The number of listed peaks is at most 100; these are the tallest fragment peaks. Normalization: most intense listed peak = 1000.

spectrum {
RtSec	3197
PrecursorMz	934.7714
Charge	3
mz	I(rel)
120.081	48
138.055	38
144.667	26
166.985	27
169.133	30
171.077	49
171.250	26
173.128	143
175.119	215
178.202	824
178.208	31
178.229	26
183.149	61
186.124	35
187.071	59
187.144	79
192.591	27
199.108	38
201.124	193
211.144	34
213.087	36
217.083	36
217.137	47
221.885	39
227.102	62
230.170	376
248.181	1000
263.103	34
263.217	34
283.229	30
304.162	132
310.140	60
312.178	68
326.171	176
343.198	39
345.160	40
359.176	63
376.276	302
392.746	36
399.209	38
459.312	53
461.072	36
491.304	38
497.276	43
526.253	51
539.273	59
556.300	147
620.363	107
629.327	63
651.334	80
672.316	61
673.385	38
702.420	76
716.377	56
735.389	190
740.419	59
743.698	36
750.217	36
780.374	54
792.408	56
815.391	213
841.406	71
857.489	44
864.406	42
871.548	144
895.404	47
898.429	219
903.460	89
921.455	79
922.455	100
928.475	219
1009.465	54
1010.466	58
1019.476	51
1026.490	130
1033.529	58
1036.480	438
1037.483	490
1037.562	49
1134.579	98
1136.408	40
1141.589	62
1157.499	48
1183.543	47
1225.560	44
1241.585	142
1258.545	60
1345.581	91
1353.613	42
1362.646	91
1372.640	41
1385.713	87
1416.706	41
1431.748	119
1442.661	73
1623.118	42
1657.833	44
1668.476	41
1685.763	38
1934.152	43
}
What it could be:
1. K[TMT6plex]FDDGEDPLDAESQQGGGGNPFHR - 0.99
Modifications: a TMT 6/10/11-plex tag on K1
Chemical formula: C116[13C]4H177N34[15N]O43
Matched intensity: 33%
Bond coverage: 12 of 23
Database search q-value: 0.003
Source protein: DnaJ homolog subfamily C member 3 (Dnajc3, Q91YW3)
Order not fixed by the main ion series: K1-D3, P8-E12, S13-Q14, G17-N20, P21-F22
Ion assignments:
175.119  y1+ +R
312.178  y2+ +H
556.300  y4+ +PF
841.406  y8+
898.429  y9+ +G
1026.490  y10+ +Q
1241.585  y12+ +SQ
620.363  b3+ +K[TMT6plex]FD
735.389  b4+ +D
792.408  b5+ +G
921.455  b6+ +E
1036.480  b7+ +D
539.273  y4-NH3+
1009.465  y10-NH3+
672.316  b10-H2O++
326.171  int. DPL
526.253  int. PLDAE
120.081  immonium F
230.170  cleaved tag
1010.466  y10-NH3+ 13C
1037.483  b7+ 13C

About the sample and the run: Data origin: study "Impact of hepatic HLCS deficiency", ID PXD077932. Organism(s): Mus musculus. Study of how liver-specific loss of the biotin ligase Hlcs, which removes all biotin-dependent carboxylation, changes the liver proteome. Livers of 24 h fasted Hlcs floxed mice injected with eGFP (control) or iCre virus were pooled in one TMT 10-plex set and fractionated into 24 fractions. Conditions of this sample: run type: fraction series; material: liver; genotype: Hlcs floxed; time: 24 h fasted; tmt mix: eGFP-injected control and iCre-injected Hlcs liver knockout; fraction: 10. Proteins were subjected to digestion with trypsin. Recorded with HCD fragmentation (instrument: Orbitrap Fusion Lumos).